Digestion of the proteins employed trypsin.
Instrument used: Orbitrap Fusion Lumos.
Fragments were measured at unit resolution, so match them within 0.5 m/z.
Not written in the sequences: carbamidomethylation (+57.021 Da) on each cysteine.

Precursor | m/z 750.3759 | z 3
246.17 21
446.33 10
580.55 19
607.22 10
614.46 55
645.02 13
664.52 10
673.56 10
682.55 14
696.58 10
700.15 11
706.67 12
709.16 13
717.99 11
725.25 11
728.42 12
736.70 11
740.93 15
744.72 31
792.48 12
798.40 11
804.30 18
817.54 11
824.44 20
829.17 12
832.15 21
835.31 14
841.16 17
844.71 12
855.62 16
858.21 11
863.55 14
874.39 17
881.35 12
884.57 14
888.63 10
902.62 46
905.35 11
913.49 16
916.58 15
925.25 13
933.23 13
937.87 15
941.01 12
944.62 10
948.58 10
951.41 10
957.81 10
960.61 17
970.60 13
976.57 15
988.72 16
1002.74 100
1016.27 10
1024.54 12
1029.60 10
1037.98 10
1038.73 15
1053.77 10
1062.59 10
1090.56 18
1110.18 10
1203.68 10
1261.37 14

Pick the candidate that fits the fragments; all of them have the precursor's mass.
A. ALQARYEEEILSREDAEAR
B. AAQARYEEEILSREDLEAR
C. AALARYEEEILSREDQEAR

Option: A; peptide: ALQARYEEEILSREDAEAR. Count the b and y ions that match: 15 for A, 7 for B and 7 for C.

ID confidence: 99%
Matched peaks: 246.17 y2 | 446.33 y4 | 580.55 y10++ | 645.02 y11++ | 744.72 precursor-H2O+++ | 855.62 y14++ | 902.62 b15++ | 937.87 b16++ | 1002.74 b17++ | 1037.98 b18++ | 1090.56 b9 | 1203.68 b10